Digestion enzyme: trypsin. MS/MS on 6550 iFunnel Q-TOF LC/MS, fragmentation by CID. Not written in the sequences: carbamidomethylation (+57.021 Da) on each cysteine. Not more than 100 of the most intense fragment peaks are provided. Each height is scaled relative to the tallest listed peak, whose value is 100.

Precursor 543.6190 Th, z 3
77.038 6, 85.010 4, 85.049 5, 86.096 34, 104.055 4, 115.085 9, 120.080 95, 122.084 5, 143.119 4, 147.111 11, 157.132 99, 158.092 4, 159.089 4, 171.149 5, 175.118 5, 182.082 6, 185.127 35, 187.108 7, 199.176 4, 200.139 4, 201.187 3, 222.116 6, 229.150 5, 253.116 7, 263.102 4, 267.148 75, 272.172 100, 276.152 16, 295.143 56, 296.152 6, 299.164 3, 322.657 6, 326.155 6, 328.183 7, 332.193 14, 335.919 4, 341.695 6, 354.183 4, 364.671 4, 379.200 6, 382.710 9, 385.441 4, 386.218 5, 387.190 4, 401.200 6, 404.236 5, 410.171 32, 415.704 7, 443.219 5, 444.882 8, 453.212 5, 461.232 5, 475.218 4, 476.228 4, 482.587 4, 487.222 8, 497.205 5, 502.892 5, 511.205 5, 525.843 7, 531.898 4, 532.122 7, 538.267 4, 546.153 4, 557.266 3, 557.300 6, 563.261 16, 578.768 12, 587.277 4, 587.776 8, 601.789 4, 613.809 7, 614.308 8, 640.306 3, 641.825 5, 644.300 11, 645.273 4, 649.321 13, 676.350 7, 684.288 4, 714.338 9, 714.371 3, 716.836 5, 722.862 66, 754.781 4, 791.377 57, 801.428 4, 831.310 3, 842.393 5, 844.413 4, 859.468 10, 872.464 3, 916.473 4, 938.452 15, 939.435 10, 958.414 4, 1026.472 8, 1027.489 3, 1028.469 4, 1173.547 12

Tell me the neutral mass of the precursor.
Using (m/z − 1.00728) × 3, the mass is 1627.835 Da.

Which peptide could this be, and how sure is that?
1. AIFALRDPTQEDPR (99%)

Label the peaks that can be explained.
175.118 (y1 +R), 272.172 (y2 +P), 644.300 (y5 +QED), 322.657 (y5++), 842.393 (y7 +PT), 557.266 (y9++ +RD), 613.809 (y10++ +L), 649.321 (y11++ +A), 722.862 (y12++ +F), 185.127 (b2 +AI), 332.193 (b3 +F), 557.300 (b10++), 158.092 (y1-NH3), 939.435 (y8-H2O), 714.338 (y12-NH3++), 157.132 (a2), 86.096 (imm L/I), 120.080 (imm F), 614.308 (y10++ isotope)

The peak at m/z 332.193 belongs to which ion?
Peak at m/z 332.193, assigned b3: the first 3 residues (AIF), charge 1+.